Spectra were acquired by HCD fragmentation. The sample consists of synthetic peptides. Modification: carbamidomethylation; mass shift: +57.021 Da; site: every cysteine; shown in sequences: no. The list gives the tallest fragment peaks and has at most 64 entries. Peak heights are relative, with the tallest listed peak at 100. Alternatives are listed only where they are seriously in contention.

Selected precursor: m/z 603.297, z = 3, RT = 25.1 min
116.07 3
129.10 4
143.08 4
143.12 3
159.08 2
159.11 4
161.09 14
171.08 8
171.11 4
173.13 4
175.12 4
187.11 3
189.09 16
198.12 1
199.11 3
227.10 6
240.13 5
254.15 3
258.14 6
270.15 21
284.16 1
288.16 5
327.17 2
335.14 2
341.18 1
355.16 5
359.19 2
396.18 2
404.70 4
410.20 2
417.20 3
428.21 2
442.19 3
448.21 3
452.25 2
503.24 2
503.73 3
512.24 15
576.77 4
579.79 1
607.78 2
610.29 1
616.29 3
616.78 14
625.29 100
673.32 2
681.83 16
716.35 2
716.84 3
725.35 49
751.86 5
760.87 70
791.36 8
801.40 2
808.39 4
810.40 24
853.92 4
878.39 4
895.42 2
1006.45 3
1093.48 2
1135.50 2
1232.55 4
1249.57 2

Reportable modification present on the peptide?
No, none.

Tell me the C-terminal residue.
Arginine, written R.

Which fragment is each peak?
175.12 = y1 +R, 808.39 = y6, 404.70 = y6^2, 895.42 = y7 +S, 448.21 = y7^2, 512.24 = y8^2 +Q, 576.77 = y9^2 +E, 1249.57 = y10 +P, 625.29 = y10^2, 681.83 = y11^2 +L, 725.35 = y12^2 +S, 760.87 = y13^2 +A, 810.40 = y14^2 +V, 853.92 = y15^2 +S, 189.09 = b2 +TS, 288.16 = b3 +V, 359.19 = b4 +A, 791.36 = y6-17, 396.18 = y6-17^2, 878.39 = y7-17, 1006.45 = y8-17, 503.24 = y8-18^2, 503.73 = y8-17^2, 1135.50 = y9-17, 1232.55 = y10-17, 616.29 = y10-18^2, 616.78 = y10-17^2, 673.32 = y11-17^2, 716.35 = y12-18^2, 751.86 = y13-18^2, 801.40 = y14-18^2, 171.08 = b2-18, 270.15 = b3-18, 341.18 = b4-18, 428.21 = b5-18, 161.09 = a2, 143.12 = int(VA-28), 159.08 = int(AS), 159.11 = int(SV-28), 171.11 = int(VA), 187.11 = int(SV), 199.11 = int(PE-28), 227.10 = int(PE), 240.13 = int(SVA-18), 258.14 = int(SVA), 355.16 = int(PEQ), 442.19 = int(PEQS), 716.84 = y12-18^2 iso1

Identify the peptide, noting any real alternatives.
TSVASLPEQSPGYRCR 0.99

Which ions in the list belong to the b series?
b2, b3 and b4.

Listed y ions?
y1, y6, y7, y8, y9, y10, y11, y12, y13, y14 and y15.